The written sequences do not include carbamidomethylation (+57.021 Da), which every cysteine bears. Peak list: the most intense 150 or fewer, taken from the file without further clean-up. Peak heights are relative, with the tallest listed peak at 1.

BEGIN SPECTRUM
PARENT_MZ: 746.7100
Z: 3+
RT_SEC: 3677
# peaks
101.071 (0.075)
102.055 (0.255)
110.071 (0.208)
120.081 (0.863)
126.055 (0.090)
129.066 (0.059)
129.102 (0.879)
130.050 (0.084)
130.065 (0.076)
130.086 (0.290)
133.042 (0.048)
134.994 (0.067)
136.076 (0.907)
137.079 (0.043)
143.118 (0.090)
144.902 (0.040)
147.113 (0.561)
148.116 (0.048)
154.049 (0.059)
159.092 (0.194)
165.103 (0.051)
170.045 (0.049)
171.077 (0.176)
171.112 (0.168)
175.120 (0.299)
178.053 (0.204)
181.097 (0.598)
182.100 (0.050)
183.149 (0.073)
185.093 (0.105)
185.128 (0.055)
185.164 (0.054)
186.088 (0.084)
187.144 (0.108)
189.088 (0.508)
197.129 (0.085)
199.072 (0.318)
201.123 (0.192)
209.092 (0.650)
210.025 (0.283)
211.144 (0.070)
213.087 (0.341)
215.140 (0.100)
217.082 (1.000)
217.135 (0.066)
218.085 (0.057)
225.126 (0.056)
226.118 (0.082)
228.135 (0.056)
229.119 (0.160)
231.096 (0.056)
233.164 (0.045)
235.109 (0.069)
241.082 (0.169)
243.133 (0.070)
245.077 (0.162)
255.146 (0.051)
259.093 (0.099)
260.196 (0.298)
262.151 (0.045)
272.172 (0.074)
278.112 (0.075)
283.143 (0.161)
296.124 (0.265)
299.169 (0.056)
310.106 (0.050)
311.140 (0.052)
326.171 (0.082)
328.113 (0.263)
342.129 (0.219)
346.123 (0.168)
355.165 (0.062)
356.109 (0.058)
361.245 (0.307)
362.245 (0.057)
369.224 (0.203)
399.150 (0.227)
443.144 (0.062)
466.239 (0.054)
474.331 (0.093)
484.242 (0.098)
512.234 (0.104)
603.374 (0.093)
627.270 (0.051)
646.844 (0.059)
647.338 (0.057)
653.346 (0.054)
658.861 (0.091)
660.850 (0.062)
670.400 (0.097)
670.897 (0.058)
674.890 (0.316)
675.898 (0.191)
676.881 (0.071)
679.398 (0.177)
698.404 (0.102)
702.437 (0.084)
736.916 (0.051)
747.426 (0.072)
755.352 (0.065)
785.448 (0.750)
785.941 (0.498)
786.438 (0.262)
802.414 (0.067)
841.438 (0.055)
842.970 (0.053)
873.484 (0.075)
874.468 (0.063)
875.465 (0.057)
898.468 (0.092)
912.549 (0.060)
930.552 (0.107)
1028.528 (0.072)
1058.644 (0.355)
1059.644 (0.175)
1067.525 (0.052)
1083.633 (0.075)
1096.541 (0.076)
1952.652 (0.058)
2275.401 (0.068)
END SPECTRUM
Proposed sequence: (pyro)-QPSEEDPDEGIKDLVEITLK, probability 0.90
Error: +5.8 ppm | Matched intensity: 39% | Source protein: Calaxin (CLXN, Q9HAE3) | Location: 136-155 | Taxon: Homo sapiens | Observed mass: 2237.108 Da
Annotation:
| m/z | ion |
|---|---|
| 101.07 | imm Q |
| 102.06 | imm E |
| 129.10 | y1-18 |
| 130.09 | y1-17 |
| 147.11 | y1 |
| 148.12 | y1 iso1 |
| 181.10 | a2 |
| 182.10 | a2 iso1 |
| 209.09 | b2 |
| 260.20 | y2 |
| 278.11 | b3-18 |
| 296.12 | b3 |
| 328.11 | internal DPD |
| 342.13 | internal EDP |
| 346.12 | internal SEE |
| 361.25 | y3 |
| 362.25 | y3 iso1 |
| 399.15 | internal PDEG |
| 474.33 | y4 |
| 512.23 | internal PDEGI |
| 603.37 | y5 |
| 670.40 | y12-18(2+) |
| 670.90 | y12-18(2+) iso1 |
| 679.40 | y12(2+) |
| 702.44 | y6 |
| 736.92 | y13(2+) |
| 785.45 | y14(2+) |
| 842.97 | y15(2+) |
| 898.47 | y16-18(2+) |
| 912.55 | y8-18 |
| 930.55 | y8 |
| 1058.64 | y9 |
| 1059.64 | y9 iso1 |

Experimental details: The biological material was derived from Homo sapiens. Proteolysis was carried out with trypsin. Fragmentation mode: HCD.